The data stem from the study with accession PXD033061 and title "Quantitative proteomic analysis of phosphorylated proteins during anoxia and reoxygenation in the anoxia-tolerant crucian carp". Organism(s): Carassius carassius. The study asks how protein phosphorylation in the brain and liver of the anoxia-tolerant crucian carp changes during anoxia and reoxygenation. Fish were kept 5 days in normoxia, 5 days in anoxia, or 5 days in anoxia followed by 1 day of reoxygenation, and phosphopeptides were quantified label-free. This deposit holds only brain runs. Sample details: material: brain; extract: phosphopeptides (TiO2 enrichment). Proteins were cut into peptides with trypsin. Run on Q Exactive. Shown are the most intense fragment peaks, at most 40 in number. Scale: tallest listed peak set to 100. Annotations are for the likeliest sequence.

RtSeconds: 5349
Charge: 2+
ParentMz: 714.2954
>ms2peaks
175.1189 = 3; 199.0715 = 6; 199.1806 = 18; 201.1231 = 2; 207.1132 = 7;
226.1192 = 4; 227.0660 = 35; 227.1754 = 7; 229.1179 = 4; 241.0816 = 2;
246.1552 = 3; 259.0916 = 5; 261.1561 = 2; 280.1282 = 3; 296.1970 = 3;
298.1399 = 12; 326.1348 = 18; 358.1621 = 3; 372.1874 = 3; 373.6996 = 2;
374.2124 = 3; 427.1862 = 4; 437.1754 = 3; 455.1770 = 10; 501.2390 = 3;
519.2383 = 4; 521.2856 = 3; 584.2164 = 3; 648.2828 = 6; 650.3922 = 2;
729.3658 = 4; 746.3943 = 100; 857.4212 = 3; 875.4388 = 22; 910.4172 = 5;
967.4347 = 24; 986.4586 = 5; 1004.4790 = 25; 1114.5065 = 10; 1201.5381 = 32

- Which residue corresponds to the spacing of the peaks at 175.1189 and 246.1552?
  The match is alanine (A): gap 71.0363, residue mass 71.0371.

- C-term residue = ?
  It is arginine (R).

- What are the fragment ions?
  - 175.12: y1
- 201.12: VE-CO internal
- 226.12: PQ internal
- 227.07: b2-H3PO4
- 229.12: VE internal
- 241.08: EE-H2O internal
- 246.16: y2
- 259.09: EE internal
- 326.13: b3-H3PO4
- 358.16: VEE internal
- 373.70: y6++
- 374.21: y3
- 455.18: b4-H3PO4
- 521.29: y4
- 584.22: b5-H3PO4
- 729.37: y6-NH3
- 746.39: y6
- 857.42: y7-H2O
- 875.44: y7
- 986.46: y8-H2O
- 1004.48: y8
- 1201.54: y10-NH3

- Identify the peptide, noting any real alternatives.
  #1 [Acetyl]-S[Phospho]DVEEPQFQAR: very strong, 99%
Looks chimeric with: LLSFGYVEEENK [z=2] - b2 227.18, y2 261.16, y4 519.24, y5 648.28, y7 910.42, y8 967.43, y9 1114.51